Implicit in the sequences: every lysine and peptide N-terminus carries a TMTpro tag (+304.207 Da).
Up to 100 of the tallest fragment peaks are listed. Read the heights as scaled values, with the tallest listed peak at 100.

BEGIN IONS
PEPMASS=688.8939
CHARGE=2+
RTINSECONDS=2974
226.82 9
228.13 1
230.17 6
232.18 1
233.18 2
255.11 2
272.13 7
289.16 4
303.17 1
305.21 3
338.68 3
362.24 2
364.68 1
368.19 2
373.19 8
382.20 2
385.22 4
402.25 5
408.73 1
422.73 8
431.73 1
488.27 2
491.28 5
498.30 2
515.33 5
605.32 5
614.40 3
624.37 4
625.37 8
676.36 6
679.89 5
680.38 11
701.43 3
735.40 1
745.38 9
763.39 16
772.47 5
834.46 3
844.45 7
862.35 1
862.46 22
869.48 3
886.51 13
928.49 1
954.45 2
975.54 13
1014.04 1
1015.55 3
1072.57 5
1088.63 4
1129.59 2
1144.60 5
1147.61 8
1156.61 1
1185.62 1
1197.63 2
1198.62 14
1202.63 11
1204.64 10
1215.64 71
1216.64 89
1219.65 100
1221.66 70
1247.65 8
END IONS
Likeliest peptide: GENASVILNR
Estimated confidence: 99%
PTMs: only the fixed ones
Bond coverage: 8 of 9
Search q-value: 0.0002
Protein: DNA gyrase subunit A (gyrA, Q6MRR7)
Organism: Bdellovibrio bacteriovorus
Fragment annotation: 862.46 b6 | 763.39 b5 | 886.51 y8 | 975.54 b7 | 680.38 p-NH3++ | 745.38 b5-H2O | 272.13 y2-NH3 | 844.45 b6-H2O | 676.36 b4 | 772.47 y7 | 402.25 y3 | 679.89 p-H2O++ | 605.32 b3 | 515.33 y4 | 491.28 b2 | 385.22 y3-NH3 | 289.16 y2 | 1088.63 b8 | 701.43 y6 | 869.48 y8-NH3 | 1015.55 y9 | 305.21 whole tag | 834.46 a6 | 614.40 y5 | 498.30 y4-NH3 | 362.24 b1 | 735.40 a5

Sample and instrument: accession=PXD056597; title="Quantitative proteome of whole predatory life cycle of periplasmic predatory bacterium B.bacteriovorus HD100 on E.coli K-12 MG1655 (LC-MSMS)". The material is from Bdellovibrio bacteriovorus HD100. Sample details: strain: HD100 and K-12 MG1655; material: cell pellet; genotype: wild type; medium: Ca/HEPES buffer. Enzyme: trypsin. Acquired on Orbitrap Fusion Lumos.